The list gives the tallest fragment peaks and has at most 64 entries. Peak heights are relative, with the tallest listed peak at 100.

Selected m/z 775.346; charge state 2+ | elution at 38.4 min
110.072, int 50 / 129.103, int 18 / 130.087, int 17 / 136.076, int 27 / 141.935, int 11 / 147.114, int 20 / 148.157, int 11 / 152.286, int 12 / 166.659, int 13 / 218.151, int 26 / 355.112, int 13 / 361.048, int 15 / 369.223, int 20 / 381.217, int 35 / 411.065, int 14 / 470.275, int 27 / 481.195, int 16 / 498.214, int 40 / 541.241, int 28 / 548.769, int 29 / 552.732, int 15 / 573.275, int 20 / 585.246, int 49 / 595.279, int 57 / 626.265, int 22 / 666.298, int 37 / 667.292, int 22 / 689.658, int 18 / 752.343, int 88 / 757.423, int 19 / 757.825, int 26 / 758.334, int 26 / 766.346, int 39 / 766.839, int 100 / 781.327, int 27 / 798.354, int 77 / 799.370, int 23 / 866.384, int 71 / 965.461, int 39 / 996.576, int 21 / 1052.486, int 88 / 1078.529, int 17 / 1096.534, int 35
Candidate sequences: {"(+27.99)-FANHSVNPNC(+57.02)YAK": "75%"}
Observed mass: 1548.677 Da
Peak annotations:
110.072, int 50 immonium H / 129.103, int 18 y(1)-H2O / 130.087, int 17 y(1)-NH3 / 136.076, int 27 immonium Y / 141.935, int 11 ? / 147.114, int 20 y(1) / 148.157, int 11 ? / 152.286, int 12 ? / 166.659, int 13 ? / 218.151, int 26 y(2) / 355.112, int 13 ? / 361.048, int 15 ? / 369.223, int 20 ? / 381.217, int 35 y(3) / 411.065, int 14 ? / 470.275, int 27 ? / 481.195, int 16 b(4)-NH3 / 498.214, int 40 b(4) / 541.241, int 28 y(4) / 548.769, int 29 ? / 552.732, int 15 ? / 573.275, int 20 ? / 585.246, int 49 b(5) / 595.279, int 57 y(10)²⁺ / 626.265, int 22 ? / 666.298, int 37 b(6)-H2O / 667.292, int 22 b(6)-NH3 / 689.658, int 18 ? / 752.343, int 88 y(6) / 757.423, int 19 ? / 757.825, int 26 ? / 758.334, int 26 ? / 766.346, int 39 prec-H2O²⁺ / 766.839, int 100 prec-NH3²⁺ / 781.327, int 27 b(7)-NH3 / 798.354, int 77 b(7) / 799.370, int 23 ? / 866.384, int 71 y(7) / 965.461, int 39 y(8) / 996.576, int 21 ? / 1052.486, int 88 y(9) / 1078.529, int 17 ? / 1096.534, int 35 ?

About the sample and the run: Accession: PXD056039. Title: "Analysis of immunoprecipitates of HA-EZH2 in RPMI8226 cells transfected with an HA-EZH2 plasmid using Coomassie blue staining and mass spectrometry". The sample was prepared from Homo sapiens. enzyme=trypsin. Instrument used: LTQ Orbitrap. Fragmentation used: HCD.